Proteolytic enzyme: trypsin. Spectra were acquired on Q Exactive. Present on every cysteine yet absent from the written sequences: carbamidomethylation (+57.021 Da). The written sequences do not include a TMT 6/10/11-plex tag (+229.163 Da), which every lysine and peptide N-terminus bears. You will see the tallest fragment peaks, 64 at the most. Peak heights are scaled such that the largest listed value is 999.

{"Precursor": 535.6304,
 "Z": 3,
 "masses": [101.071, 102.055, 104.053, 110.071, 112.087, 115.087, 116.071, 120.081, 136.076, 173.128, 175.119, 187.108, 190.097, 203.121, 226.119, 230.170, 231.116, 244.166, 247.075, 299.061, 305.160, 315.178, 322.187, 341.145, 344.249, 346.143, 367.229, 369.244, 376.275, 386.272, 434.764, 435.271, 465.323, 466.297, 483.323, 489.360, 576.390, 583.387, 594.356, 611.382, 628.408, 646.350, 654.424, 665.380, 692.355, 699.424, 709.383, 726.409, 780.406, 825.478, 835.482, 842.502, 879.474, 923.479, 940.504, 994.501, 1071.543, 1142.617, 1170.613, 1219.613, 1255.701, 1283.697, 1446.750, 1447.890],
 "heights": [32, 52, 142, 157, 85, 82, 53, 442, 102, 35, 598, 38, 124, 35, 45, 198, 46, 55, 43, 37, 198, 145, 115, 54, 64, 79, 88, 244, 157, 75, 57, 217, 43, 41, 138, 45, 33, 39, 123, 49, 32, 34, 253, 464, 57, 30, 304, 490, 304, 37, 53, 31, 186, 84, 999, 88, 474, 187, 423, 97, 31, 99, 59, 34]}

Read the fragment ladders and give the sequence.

The precursor sits at m/z 535.6304 with charge 3+, so the neutral mass is 1603.869 Da.

y-ion series, C-terminus onward, starting at 19.018 (water plus a proton):
y1 175.119: +156.101 = R
y2 322.187: +147.068 = F
y3 435.271: +113.084 = L/I
y5 665.380: +230.109 = a gap (could be E + T, or M + V, in either order)
y6 780.406: +115.026 = D
y7 879.474: +99.068 = V
y8 994.501: +115.027 = D
y10 1219.613: +225.112 = a gap (could be P + Q, in either order)
What is left from the last y ion to MH+: 385.26 = R with the terminal +229.16

Series: b; read from: N-terminus; start: a proton (1.007):
b1 386.272: +385.265 = R with the terminal +229.16
b2 483.323: +97.051 = P
b3 611.382: +128.059 = Q
b4 726.409: +115.027 = D
b5 825.478: +99.069 = V
b6 940.504: +115.026 = D
b7 1071.543: +131.039 = M
b8 1170.613: +99.070 = V
b9 1283.697: +113.084 = L/I
Between the last b ion and the whole peptide (MH+ - H2O): 303.17 = a gap (could be F + R, in either order)

The match is the peptide RPQDVDMVIFR. Its calculated mass is 1603.871 Da. The ladders do not distinguish L from I.

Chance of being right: 99%
Interpreted peaks: 101.071 -> imm Q, 104.053 -> imm M, 112.087 -> imm R-NH3, 120.081 -> imm F, 175.119 -> y1, 203.121 -> internal MV-CO, 226.119 -> internal PQ, 230.170 -> tag ion, 231.116 -> internal MV, 247.075 -> internal DM, 305.160 -> y2-NH3, 322.187 -> y2, 341.145 -> internal PQD, 346.143 -> internal VDM, 386.272 -> b1, 435.271 -> y3, 466.297 -> b2-NH3, 483.323 -> b2, 583.387 -> a3, 594.356 -> b3-NH3, 611.382 -> b3, 665.380 -> y5, 709.383 -> b4-NH3, 726.409 -> b4, 780.406 -> y6, 825.478 -> b5, 879.474 -> y7, 923.479 -> b6-NH3, 940.504 -> b6, 994.501 -> y8, 1071.543 -> b7, 1142.617 -> a8, 1170.613 -> b8, 1219.613 -> y10, 1255.701 -> a9, 1283.697 -> b9